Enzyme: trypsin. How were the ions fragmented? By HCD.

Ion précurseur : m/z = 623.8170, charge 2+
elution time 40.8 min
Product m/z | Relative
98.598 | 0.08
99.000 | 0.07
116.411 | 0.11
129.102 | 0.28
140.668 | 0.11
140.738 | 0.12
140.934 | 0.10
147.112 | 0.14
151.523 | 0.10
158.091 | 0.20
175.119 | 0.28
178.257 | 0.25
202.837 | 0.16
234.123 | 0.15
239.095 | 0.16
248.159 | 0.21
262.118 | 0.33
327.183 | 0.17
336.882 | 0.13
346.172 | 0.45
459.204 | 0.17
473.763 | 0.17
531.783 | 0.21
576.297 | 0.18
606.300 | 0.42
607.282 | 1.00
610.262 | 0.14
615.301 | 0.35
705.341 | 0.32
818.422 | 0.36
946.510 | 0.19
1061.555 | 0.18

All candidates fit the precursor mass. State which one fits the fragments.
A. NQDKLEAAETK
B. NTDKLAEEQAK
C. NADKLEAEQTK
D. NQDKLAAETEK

Choose C, NADKLEAEQTK.

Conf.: 0.99
Assignments: 818.422 = y7, 615.301 = p-17^2+, 705.341 = y6, 129.102 = y1-18, 248.159 = y2, 158.091 = a2, 946.510 = y8, 576.297 = y5, 473.763 = y8^2+, 147.112 = y1